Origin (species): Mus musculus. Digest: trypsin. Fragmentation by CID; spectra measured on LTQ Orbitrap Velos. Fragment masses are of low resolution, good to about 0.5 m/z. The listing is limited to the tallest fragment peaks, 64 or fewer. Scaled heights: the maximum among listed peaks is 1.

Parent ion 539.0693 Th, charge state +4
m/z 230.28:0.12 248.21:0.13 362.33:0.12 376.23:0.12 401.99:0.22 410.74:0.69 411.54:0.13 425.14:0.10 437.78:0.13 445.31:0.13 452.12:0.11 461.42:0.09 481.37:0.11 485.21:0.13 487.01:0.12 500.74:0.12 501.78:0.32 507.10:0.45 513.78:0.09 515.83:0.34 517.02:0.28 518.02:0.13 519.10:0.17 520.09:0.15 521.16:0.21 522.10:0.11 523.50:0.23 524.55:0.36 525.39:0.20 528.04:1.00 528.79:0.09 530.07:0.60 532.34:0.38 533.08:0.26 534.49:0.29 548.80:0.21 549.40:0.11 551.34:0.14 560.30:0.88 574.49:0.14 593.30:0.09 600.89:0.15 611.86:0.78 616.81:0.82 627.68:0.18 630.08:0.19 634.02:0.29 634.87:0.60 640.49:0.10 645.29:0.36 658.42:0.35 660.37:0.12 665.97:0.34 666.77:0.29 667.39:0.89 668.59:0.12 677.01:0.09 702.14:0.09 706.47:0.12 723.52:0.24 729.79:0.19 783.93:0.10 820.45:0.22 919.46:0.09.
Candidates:
1. (+229.16)-K(+229.16)ASESSALTPPTPRPR, firm
Mods: a TMT 6/10/11-plex tag on the N-terminus and a TMT 6/10/11-plex tag on K1
Molecular formula: C88[13C]8H163N25[15N]2O28
Theoretical neutral mass: 2152.2370 Da
Cleavages seen: 8 of 15
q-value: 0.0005
Protein's organism: Mus musculus
Precursor neutral mass: 2152.248 Da
Order taken from the database: S3-E4, S6-A7, P11-R16
Fragment annotation: 667.39 b9++ | 560.30 b7++ | 616.81 b8++ | 410.74 y7++ | 658.42 b2+ | 723.52 y6+ | 820.45 y7+ | 437.78 b4++ | 481.37 b5++ | 640.49 y12++ or b2-H2O+ | 783.93 y15++ | 461.42 y8++